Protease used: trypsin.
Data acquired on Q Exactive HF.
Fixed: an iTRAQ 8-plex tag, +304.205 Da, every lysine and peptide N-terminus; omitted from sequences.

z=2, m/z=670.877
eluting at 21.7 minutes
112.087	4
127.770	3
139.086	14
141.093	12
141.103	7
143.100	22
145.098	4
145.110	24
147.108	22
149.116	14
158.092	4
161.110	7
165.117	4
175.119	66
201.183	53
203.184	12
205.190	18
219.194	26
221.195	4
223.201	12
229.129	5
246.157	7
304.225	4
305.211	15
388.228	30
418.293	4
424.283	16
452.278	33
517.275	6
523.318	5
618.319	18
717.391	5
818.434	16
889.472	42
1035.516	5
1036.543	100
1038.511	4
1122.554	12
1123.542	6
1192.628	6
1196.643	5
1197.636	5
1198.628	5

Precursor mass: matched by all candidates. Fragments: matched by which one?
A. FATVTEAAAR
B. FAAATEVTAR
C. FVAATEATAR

Option A.

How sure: high, 99%
Peak annotations: [(175.119, "y1"), (889.472, "y9"), (452.278, "b1"), (388.228, "y4"), (618.319, "y6"), (818.434, "y8"), (424.283, "a1"), (305.211, "intact tag"), (246.157, "y2"), (517.275, "y5"), (523.318, "b2"), (717.391, "y7"), (229.129, "y2-NH3"), (158.092, "y1-NH3"), (112.087, "Imm-R-NH3")]